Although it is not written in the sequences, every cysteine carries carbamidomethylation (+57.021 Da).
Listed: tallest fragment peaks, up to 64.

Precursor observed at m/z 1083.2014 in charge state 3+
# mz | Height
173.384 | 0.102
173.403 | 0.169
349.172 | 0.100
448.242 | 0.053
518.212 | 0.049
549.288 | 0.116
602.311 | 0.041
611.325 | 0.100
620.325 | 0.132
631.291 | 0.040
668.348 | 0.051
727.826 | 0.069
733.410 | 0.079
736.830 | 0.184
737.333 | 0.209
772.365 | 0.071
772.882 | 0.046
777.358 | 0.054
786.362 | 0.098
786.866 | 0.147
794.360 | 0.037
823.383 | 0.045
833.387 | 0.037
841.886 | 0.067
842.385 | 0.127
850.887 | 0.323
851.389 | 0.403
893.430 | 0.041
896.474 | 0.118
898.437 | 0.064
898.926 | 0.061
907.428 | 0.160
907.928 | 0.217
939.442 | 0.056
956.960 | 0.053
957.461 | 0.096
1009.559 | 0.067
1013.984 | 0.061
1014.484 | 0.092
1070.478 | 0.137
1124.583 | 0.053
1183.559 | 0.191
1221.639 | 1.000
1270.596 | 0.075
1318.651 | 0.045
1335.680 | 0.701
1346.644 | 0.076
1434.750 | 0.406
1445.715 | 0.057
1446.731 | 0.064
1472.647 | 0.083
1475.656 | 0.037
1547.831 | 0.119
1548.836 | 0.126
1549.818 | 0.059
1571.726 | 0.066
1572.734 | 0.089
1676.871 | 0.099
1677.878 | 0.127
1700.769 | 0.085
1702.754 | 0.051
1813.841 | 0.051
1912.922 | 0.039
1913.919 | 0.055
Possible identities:
#1 GPASVHAGDFMLSSDVEIVNPDLYLATVSDK (0.99)
Molecular formula: C143H223N35O49S
Theoretical neutral mass: 3246.5755 Da
Mass error: +2.1 ppm
Share of listed intensity explained: 86%
Bonds covered: 18 of 30
Peak assignments:
- 349.17: y3
- 448.24: y4
- 733.41: y7
- 896.47: y8
- 1009.56: y9
- 1124.58: y10
- 1221.64: y11
- 611.33: y11++
- 1335.68: y12
- 668.35: y12++
- 1434.75: y13
- 1547.83: y14
- 1676.87: y15
- 549.29: b6
- 620.33: b7
- 939.44: b10
- 1070.48: b11
- 1183.56: b12
- 1270.60: b13
- 1472.65: b15
- 736.83: b15++
- 1571.73: b16
- 786.36: b16++
- 1700.77: b17
- 850.89: b17++
- 1813.84: b18
- 907.43: b18++
- 1912.92: b19
- 956.96: b19++
- 1013.98: b20++
- 1318.65: y12-NH3
- 602.31: b7-H2O
- 727.83: b15-H2O++
- 777.36: b16-H2O++
- 841.89: b17-H2O++
- 737.33: b15++ isotope
- 786.87: b16++ isotope
- 842.39: b17-H2O++ isotope
- 851.39: b17++ isotope
- 907.93: b18++ isotope
- 957.46: b19++ isotope
- 1014.48: b20++ isotope
- 1548.84: y14 isotope
- 1572.73: b16 isotope
- 1677.88: y15 isotope
- 1913.92: b19 isotope

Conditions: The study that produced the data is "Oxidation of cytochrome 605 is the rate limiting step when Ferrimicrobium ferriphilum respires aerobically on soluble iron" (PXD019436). The sample is from Ferrimicrobium acidiphilum DSM 19497. Sample conditions: run type: fraction series; strain: DSM 19497; material: cells; fraction: basic reverse phase fraction 11. The sample was digested using trypsin. Tandem mass spectra were obtained on Orbitrap Fusion by means of HCD fragmentation.